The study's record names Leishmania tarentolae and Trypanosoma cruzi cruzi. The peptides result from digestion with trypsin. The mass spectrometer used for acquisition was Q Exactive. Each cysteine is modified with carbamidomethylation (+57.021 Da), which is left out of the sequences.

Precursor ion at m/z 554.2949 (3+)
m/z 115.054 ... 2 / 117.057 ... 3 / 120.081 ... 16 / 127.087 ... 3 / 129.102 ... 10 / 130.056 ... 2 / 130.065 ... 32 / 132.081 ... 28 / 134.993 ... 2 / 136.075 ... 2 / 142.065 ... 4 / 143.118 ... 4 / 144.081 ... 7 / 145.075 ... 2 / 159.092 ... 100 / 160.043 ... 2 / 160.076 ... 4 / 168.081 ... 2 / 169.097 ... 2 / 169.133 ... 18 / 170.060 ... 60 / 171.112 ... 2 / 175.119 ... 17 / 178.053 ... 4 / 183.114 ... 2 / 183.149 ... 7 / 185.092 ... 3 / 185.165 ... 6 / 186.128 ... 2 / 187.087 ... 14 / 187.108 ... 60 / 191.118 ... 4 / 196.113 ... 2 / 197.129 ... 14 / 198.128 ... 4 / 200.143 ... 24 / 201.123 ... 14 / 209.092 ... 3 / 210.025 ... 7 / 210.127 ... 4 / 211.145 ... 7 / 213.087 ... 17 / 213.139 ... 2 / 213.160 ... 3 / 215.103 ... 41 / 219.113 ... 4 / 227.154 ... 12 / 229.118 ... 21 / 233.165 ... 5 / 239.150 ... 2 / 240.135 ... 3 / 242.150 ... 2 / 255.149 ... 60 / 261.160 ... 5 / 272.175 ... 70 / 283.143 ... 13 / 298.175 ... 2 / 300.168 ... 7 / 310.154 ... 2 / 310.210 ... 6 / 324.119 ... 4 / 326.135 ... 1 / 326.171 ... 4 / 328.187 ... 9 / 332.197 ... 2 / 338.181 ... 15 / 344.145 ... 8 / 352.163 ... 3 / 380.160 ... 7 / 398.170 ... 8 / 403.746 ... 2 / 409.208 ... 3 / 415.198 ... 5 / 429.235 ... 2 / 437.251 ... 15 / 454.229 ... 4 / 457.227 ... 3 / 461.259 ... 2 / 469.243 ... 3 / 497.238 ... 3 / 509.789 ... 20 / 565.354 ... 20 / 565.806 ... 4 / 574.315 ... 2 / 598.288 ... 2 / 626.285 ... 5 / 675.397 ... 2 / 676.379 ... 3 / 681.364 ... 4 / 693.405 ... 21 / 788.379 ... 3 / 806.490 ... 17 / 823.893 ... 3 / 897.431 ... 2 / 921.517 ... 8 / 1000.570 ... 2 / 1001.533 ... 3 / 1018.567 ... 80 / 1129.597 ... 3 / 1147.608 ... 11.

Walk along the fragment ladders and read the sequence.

Precursor record: m/z 554.2949 | charge 3+ | neutral mass 1659.863 Da.

y-ion ladder, read starting at the C-terminus, from H2O plus a proton (19.018):
y1 175.119: +156.101 = R
y2 338.181: +163.062 = Y
y3 437.251: +99.070 = V
y4 565.354: +128.103 = K
y5 693.405: +128.051 = Q
y6 806.490: +113.085 = L/I
y7 921.517: +115.027 = D
y8 1018.567: +97.050 = P
y9 1147.608: +129.041 = E
From the last y ion to the intact peptide (MH+): 513.26 = unidentified residues

b ions in order from the N-terminus, measured from a proton (1.007):
b2 300.168: +299.161 = perhaps L/I + W (order unknown)
b3 415.198: +115.030 = D

Across the two ladders, b 415.198 to the complement of y 1147.608: 99.07 = V

Combined: (299.161 Da)DVEPDLQKVYR. These steps give only the mass of each gap. L stands for leucine or isoleucine, which have the same mass.

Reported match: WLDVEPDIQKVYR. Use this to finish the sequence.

299.161 = WL (calculated 299.163)
Its calculated mass is 1659.862 Da, and the precursor gives 1659.863.

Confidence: near certain
Ions assigned: 175.119 y1 +R | 338.181 y2 +Y | 437.251 y3 +V | 565.354 y4 +K | 693.405 y5 +Q | 806.490 y6 +I | 403.746 y6^2 | 921.517 y7 +D | 461.259 y7^2 | 1018.567 y8 +P | 509.789 y8^2 | 1147.608 y9 +E | 574.315 y9^2 | 681.364 y11^2 +DV | 300.168 b2 +WL | 415.198 b3 +D | 676.379 y5-NH3 | 1000.570 y8-H2O | 1001.533 y8-NH3 | 1129.597 y9-H2O | 565.806 y9-NH3^2 | 272.175 a2 | 326.135 internal DVE-H2O | 326.171 internal VEP | 328.187 internal LDV | 344.145 internal DVE | 454.229 internal PDIQ | 457.227 internal LDVE | 136.075 Imm-Y | 159.092 Imm-W